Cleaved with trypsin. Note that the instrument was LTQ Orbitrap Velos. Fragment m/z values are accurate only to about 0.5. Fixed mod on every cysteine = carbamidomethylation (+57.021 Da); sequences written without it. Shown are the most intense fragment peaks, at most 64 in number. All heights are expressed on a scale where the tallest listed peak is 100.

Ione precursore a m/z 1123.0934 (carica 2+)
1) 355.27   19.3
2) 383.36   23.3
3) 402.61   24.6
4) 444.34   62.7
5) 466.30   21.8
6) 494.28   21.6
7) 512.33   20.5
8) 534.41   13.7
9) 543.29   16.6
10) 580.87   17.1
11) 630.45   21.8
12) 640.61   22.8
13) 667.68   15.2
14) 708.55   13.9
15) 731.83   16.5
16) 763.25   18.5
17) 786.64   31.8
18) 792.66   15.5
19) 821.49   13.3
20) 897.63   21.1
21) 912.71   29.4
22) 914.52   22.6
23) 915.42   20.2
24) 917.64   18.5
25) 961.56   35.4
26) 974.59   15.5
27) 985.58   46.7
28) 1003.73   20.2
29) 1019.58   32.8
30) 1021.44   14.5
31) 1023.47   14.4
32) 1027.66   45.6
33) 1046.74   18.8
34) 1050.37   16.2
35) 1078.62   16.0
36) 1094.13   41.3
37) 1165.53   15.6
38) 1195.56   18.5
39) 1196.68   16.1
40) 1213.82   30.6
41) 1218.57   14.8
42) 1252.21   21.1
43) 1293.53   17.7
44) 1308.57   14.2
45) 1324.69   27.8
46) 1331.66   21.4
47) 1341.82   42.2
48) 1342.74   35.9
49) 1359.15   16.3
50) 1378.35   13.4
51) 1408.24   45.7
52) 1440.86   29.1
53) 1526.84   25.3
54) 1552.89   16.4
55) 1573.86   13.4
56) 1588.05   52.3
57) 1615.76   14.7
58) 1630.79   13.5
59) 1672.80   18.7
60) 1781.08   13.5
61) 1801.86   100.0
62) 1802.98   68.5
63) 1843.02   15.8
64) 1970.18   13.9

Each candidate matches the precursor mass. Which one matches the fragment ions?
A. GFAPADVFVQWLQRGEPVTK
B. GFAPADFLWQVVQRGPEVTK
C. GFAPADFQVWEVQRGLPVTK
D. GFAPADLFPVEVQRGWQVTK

It's A: GFAPADVFVQWLQRGEPVTK. Count the b and y ions that match: 19 for A, 13 for B, 7 for C and 9 for D.

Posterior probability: 0.99
Matched peaks: {"y6": 630.45, "y7": 786.64, "y8": 914.52, "y9": 1027.66, "y10": 1213.82, "y11": 1341.82, "y12": 1440.86, "y13": 1588.05, "y17": 1970.18, "y17++": 985.58, "y18++": 1021.44, "b11": 1218.57, "b12": 1331.66, "b14": 1615.76, "b15": 1672.80, "b19++": 1050.37, "y8-NH3": 897.63, "y11-NH3": 1324.69, "b4-H2O": 355.27, "y4 or b5": 444.34, "y15 or b16": 1801.86, "y11 isotope": 1342.74}